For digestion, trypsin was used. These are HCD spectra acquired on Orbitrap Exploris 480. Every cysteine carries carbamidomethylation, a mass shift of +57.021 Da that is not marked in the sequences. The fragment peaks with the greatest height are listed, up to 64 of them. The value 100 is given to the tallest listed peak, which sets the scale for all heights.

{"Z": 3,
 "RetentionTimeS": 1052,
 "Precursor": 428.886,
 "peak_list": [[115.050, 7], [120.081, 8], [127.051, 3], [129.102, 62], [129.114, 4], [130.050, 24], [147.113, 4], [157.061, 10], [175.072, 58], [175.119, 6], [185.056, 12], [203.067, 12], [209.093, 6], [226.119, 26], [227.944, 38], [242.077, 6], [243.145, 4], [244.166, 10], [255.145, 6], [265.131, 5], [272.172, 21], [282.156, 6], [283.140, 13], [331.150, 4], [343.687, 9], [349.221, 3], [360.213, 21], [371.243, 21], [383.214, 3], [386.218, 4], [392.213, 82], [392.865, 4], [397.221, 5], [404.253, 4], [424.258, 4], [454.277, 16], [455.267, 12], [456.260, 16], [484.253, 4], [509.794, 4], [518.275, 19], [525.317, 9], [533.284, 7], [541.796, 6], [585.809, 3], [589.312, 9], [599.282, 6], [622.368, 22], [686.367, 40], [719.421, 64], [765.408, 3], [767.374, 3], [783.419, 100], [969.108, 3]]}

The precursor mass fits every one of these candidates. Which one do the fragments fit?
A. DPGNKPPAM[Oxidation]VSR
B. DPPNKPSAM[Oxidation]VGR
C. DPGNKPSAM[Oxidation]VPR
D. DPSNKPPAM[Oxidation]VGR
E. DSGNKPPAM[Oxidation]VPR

Candidate E.

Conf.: 99%
Ions assigned: 175.119 = y1, 272.172 = y2, 371.243 = y3, 518.275 = y4, 589.312 = y5, 686.367 = y6, 343.687 = y6++, 783.419 = y7, 392.213 = y7++, 456.260 = y8++, 541.796 = y10++, 203.067 = b2, 599.282 = b6, 767.374 = b8, 255.145 = y2-NH3, 454.277 = y4-CH4SO, 525.317 = y5-CH4SO, 622.368 = y6-CH4SO, 719.421 = y7-CH4SO, 360.213 = y7-CH4SO++, 424.258 = y8-CH4SO++, 509.794 = y10-CH4SO++, 533.284 = y10-NH3++, 185.056 = b2-H2O, 242.077 = b3-H2O, 175.072 = a2, 243.145 = int. NK, 397.221 = int. GNKP, 129.114 = immonium R